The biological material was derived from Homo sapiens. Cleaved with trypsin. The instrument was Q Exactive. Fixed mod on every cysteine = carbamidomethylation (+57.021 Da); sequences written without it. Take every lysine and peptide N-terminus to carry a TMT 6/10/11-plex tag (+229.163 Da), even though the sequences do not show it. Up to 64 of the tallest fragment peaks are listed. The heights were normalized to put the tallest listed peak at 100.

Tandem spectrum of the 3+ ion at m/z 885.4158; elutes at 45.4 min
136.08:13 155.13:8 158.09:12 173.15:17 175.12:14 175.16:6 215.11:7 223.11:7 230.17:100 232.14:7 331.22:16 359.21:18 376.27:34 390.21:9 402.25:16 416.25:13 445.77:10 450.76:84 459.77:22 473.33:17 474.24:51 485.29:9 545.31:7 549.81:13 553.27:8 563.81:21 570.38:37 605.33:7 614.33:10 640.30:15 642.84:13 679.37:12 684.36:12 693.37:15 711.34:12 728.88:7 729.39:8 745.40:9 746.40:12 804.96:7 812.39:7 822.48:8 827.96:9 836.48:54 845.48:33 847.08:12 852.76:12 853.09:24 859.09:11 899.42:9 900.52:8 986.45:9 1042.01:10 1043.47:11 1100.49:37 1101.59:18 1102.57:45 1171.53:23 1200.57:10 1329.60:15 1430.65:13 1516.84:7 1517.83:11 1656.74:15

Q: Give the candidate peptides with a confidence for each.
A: {"EDKS(+79.97)PETGTAGGSSTASYSAGR": "high"}

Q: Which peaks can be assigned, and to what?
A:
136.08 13 immonium Y
155.13 8 ?
158.09 12 y1-NH3
173.15 17 ?
175.12 14 y1
175.16 6 ?
215.11 7 y2-NH3
223.11 7 ?
230.17 100 intact tag
232.14 7 y2
331.22 16 a1
359.21 18 b1
376.27 34 ?
390.21 9 y4
402.25 16 ?
416.25 13 b3^2
445.77 10 ?
450.76 84 b4-H3PO4^2
459.77 22 ?
473.33 17 ?
474.24 51 b2
485.29 9 ?
545.31 7 ?
549.81 13 ?
553.27 8 y5
563.81 21 b6-H3PO4^2
570.38 37 ?
605.33 7 ?
614.33 10 b7-H3PO4^2
640.30 15 y6
642.84 13 b8-H3PO4^2
679.37 12 ?
684.36 12 ?
693.37 15 b9-H3PO4^2
711.34 12 y7
728.88 7 b10-H3PO4^2
729.39 8 b10-H3PO4^2 iso1
745.40 9 ?
746.40 12 ?
804.96 7 ?
812.39 7 y8
822.48 8 ?
827.96 9 ?
836.48 54 ?
845.48 33 ?
847.08 12 ?
852.76 12 precursor-H3PO4^3
853.09 24 precursor-H3PO4^3 iso1
859.09 11 ?
899.42 9 y9
900.52 8 b4-H3PO4
986.45 9 y10
1042.01 10 y20-H3PO4^2
1043.47 11 y11
1100.49 37 y12
1101.59 18 ?
1102.57 45 ?
1171.53 23 y13
1200.57 10 ?
1329.60 15 y15
1430.65 13 y16
1516.84 7 ?
1517.83 11 ?
1656.74 15 y18

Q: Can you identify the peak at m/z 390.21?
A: That peak, m/z 390.21, is y4: the last 4 residues (SAGR), charge 1+.

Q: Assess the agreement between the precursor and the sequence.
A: Error in ppm: -0.7 (calculated m/z 885.4164).

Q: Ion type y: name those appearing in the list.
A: y1, y2, y4, y5, y6, y7, y8, y9, y10, y11, y12, y13, y15, y16 and y18.